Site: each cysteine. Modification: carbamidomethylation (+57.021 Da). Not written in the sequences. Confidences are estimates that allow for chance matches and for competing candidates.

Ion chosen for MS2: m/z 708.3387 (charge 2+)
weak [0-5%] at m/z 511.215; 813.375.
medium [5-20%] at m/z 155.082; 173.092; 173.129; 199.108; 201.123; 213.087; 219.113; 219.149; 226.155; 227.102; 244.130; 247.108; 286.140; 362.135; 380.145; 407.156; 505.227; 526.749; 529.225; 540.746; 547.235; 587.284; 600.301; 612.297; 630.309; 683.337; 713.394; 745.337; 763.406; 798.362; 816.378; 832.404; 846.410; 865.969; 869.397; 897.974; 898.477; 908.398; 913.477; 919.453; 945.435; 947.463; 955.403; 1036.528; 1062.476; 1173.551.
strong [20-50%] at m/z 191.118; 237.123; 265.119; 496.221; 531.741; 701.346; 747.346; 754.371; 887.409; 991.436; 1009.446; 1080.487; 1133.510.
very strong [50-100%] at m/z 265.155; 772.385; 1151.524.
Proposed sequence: YTDPKSSETAAFV
Posterior probability: 99%
Modified residues: none
Precursor mass error: +0.9 ppm
Explained intensity: 58%
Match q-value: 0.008
From protein: Retinoid-inducible serine carboxypeptidase (Scpep1, Q920A5)
Residues: 403-415
Taxon: Mus musculus
Ion assignments:
265.16 → y2
1036.53 → y10
265.12 → b2
380.15 → b3
908.40 → b8
1009.45 → b9
505.23 → b9^2
1080.49 → b10
540.75 → b10^2
1151.52 → b11
247.11 → b2-18
362.14 → b3-18
587.28 → b5-18
991.44 → b9-18
496.22 → b9-18^2
1062.48 → b10-18
531.74 → b10-18^2
1133.51 → b11-18
237.12 → a2
155.08 → internal TA-18
173.09 → internal TA
191.12 → internal AF-28
213.09 → internal DP
219.11 → internal AF
226.16 → internal PK
244.13 → internal TAA
630.31 → internal PKSSET

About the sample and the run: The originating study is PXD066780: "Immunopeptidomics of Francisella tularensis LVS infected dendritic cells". These are peptides measured without any protease digest. Instrument used: Q Exactive.